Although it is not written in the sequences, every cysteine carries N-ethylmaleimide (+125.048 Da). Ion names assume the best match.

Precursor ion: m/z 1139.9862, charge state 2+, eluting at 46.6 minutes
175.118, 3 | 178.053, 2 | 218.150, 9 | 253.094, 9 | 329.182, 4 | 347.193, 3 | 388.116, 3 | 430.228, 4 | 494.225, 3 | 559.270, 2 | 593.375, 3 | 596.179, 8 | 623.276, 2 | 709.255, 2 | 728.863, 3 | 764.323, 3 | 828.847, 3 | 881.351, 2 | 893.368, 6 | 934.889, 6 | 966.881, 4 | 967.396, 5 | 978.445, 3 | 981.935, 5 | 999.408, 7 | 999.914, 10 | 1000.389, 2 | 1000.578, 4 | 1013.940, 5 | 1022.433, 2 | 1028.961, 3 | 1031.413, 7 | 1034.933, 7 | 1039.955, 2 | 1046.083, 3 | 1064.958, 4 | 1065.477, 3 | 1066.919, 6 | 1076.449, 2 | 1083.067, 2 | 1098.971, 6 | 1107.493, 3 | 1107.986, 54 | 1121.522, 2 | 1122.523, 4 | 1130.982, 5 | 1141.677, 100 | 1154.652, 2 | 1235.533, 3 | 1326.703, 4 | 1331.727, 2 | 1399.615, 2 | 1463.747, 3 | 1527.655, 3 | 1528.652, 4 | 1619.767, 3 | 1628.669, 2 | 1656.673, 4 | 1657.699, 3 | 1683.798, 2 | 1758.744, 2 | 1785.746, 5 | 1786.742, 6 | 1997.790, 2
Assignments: y2 218.150, y3 347.193, y4 494.225, y5 623.276, y7 881.351, y13 1683.798, y15(2+) 1013.940, b2 253.094, b4 596.179, b5 709.255, b7 978.445, b8 1107.493, b9 1235.533, b11 1527.655, b11(2+) 764.323, b12 1656.673, b12(2+) 828.847, b13 1785.746, b13(2+) 893.368, b14(2+) 966.881, b15(2+) 1031.413, b16(2+) 1066.919, y3-18 329.182, y4-64 430.228, y5-64 559.270, y15-64(2+) 981.935, p-64(2+) 1107.986, p-18(2+) 1130.982, b11 iso1 1528.652, b13 iso1 1786.742
Putative peptide: HDCDLLREQYEEEM[+15.9949]EAK
How sure: 0.99
Elemental formula: C94H143N25O37S2
Mass error: +2.6 ppm
Measured neutral mass: 2277.958 Da
Stretches of unproven order: H1-D2, C3-D4, L6-R7

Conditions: Species of origin: Rattus norvegicus. Conditions of this sample: material: cardiac mitochondria; treatment: ex vivo ischemia-reperfusion; medium: hyperglycemic Krebs-Henseleit buffer. Proteins were subjected to digestion with trypsin. These spectra were measured on Q Exactive HF.